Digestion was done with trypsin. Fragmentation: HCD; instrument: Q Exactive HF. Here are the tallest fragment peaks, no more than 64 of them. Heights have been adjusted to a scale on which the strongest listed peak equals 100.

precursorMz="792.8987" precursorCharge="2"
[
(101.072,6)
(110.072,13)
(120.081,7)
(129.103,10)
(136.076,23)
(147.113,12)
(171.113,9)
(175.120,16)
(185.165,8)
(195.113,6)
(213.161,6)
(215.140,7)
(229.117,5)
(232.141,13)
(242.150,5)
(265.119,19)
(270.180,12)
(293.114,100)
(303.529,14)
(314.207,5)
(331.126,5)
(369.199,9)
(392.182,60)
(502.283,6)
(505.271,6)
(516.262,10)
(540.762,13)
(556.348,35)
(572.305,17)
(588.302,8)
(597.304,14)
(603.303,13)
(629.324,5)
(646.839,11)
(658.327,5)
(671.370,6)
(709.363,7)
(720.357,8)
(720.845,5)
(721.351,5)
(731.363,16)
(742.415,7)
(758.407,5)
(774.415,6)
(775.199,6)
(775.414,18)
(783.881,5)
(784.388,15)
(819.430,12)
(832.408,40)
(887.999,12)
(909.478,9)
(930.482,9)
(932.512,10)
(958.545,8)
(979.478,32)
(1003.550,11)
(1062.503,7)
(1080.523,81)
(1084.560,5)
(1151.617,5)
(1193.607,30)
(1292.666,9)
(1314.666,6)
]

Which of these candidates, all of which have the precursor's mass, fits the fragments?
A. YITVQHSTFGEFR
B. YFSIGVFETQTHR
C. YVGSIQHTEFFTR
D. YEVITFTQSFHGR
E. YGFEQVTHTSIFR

D, namely YEVITFTQSFHGR. Match counts for b and y ions: 2 for A, 1 for B, 1 for C, 17 for D and 1 for E.

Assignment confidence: firm
Fragment matches:
b2: 293.114
y9: 1080.523
b3: 392.182
y7: 832.408
y8: 979.478
y10: 1193.607
imm Y: 136.076
a2: 265.119
y6: 731.363
y1: 175.120
p-NH3²⁺: 784.388
y10²⁺: 597.304
y5: 603.303
y9²⁺: 540.762
imm H: 110.072
y2: 232.141
y11²⁺: 646.839
y4: 516.262
y11: 1292.666
y3: 369.199
VI-CO internal: 185.165
b5-H2O: 588.302
IT internal: 215.140
y9-H2O: 1062.503
imm F: 120.081
b4: 505.271
imm Q: 101.072
VI internal: 213.161
EV internal: 229.117
VIT internal: 314.207
p-H2O²⁺: 783.881